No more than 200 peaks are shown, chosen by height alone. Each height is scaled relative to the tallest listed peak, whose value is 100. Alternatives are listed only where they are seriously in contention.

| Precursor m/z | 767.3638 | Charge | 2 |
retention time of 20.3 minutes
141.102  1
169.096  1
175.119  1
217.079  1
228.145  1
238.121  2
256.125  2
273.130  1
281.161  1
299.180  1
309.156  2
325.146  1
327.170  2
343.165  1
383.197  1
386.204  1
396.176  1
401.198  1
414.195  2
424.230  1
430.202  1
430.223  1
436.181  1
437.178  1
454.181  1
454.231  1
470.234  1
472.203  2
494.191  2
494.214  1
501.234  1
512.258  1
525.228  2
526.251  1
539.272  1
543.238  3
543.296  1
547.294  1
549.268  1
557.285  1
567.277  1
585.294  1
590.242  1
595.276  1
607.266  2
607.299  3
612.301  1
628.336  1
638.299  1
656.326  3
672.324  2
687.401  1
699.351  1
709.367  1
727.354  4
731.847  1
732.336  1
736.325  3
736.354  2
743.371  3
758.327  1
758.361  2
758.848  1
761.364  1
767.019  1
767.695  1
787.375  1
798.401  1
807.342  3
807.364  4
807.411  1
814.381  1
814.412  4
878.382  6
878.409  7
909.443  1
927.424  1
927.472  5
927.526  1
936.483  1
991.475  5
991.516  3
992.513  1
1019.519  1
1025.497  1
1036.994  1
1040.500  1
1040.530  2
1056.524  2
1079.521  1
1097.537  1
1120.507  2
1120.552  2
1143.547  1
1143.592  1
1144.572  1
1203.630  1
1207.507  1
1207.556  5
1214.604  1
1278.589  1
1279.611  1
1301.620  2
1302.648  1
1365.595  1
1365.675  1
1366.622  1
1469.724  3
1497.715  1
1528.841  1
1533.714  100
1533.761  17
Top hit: APSASELAAELGM[Oxidation]DR
Confidence: confident, 99%
PTMs: oxidation on M13
Matched intensity: 70%
Peak assignments: y1+ at 175.119, y3+ at 437.178, y4+ at 494.214, y5+ at 607.299, y6+ at 736.325, y7+ at 807.364, y8+ at 878.409, y9+ at 991.475, y10+ at 1120.552, y11+ at 1207.556, y12+ at 1278.589, y13+ at 1365.595, y14++ at 731.847, b2+ at 169.096, b3+ at 256.125, b4+ at 327.170, b5+ at 414.195, b6+ at 543.238, b7+ at 656.326, b8+ at 727.354, b9+ at 798.401, b10+ at 927.424, b11+ at 1040.530, b12+ at 1097.537, y4-CH4SO+ at 430.202, y5-NH3+ at 590.242, y6-CH4SO+ at 672.324, y7-CH4SO+ at 743.371, y8-CH4SO+ at 814.412, y9-CH4SO+ at 927.472, y10-CH4SO+ at 1056.524, y11-CH4SO+ at 1143.547, y11-H2O++ at 595.276, y12-CH4SO+ at 1214.604, y13-CH4SO+ at 1301.620, b3-H2O+ at 238.121, b4-H2O+ at 309.156, b5-H2O+ at 396.176, b6-H2O+ at 525.228, b7-H2O+ at 638.299, b8-H2O+ at 709.367, b10-H2O+ at 909.443, b12-H2O+ at 1079.521, a2+ at 141.102, a5+ at 386.204, a7+ at 628.336, precursor-H2O++ at 758.361, precursor-NH3++ at 758.848, precursor+ at 1533.714, internal PSAS at 343.165, internal ASEL at 401.198, internal PSASE at 472.203, y12+ isotope at 1279.611

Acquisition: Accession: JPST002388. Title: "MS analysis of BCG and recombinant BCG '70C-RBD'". Experimental condition: organism: Mycobacterium bovis BCG; medium: Sauton medium; extract: SDS-PAGE gel band, in-gel trypsin digest. Digestion enzyme: trypsin. Spectrometer: TripleTOF 5600.